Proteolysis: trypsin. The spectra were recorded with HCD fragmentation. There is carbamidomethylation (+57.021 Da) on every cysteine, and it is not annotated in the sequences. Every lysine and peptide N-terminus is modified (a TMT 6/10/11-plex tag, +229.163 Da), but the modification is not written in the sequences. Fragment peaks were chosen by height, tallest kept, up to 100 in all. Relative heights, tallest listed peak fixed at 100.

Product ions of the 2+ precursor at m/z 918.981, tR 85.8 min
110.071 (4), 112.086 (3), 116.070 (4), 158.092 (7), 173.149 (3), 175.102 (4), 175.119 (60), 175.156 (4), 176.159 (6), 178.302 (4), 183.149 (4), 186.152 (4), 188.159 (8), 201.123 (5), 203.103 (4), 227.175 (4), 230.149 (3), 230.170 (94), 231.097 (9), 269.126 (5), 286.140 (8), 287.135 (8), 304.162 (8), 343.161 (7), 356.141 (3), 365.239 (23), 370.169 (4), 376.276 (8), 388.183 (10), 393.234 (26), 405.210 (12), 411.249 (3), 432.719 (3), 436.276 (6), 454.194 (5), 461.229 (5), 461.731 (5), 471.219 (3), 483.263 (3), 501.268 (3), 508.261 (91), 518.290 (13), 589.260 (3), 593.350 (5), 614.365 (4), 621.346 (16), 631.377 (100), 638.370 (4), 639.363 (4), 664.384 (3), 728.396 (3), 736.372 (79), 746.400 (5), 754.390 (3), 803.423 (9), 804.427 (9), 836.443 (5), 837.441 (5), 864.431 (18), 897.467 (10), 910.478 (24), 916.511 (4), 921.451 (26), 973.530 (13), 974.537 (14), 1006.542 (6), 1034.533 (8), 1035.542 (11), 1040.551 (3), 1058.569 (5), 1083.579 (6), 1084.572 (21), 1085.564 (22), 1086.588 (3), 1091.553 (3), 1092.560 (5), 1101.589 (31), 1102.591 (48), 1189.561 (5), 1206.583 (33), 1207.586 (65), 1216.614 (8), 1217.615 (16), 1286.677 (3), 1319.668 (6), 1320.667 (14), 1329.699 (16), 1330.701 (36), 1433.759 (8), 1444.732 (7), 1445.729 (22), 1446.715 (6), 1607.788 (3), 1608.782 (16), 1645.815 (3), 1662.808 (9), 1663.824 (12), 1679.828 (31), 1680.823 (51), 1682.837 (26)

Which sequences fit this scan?
YDLDQGLGDLLTER (confidence 99%)

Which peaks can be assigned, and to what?
112.086: Imm-R-NH3, 158.092: y1-NH3, 175.119: y1, 203.103: TE-CO internal, 227.175: LL internal, 230.170: whole tag, 231.097: TE internal, 286.140: LGD internal, 287.135: y2-NH3, 304.162: y2, 343.161: GLGD internal, 365.239: a1, 388.183: y3-NH3, 393.234: b1, 405.210: y3, 501.268: y4-NH3, 508.261: b2, 518.290: y4, 593.350: a3, 621.346: b3, 631.377: y5, 728.396: y6-H2O, 736.372: b4, 746.400: y6, 803.423: y7, 804.427: y7 iso1, 864.431: b5, 910.478: p-NH3++, 916.511: y8, 921.451: b6, 973.530: y9, 974.537: y9 iso1, 1006.542: a7, 1034.533: b7, 1035.542: b7 iso1, 1083.579: y10-H2O, 1084.572: y10-NH3, 1091.553: b8, 1101.589: y10, 1189.561: b9-NH3, 1206.583: b9, 1216.614: y11, 1319.668: b10, 1329.699: y12, 1444.732: y13, 1645.815: b13-NH3

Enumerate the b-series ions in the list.
b1, b2, b3, b4, b5, b6, b7, b8, b9 and b10.

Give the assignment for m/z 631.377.
m/z 631.377 represents y5, namely the last 5 residues (LLTER), charge 1+.

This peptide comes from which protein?
E3 ubiquitin-protein ligase BRE1A (Rnf20, Q5DTM8, Mus musculus), residues 111 to 124.

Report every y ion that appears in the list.
y1, y2, y3, y4, y5, y6, y7, y8, y9, y10, y11, y12 and y13.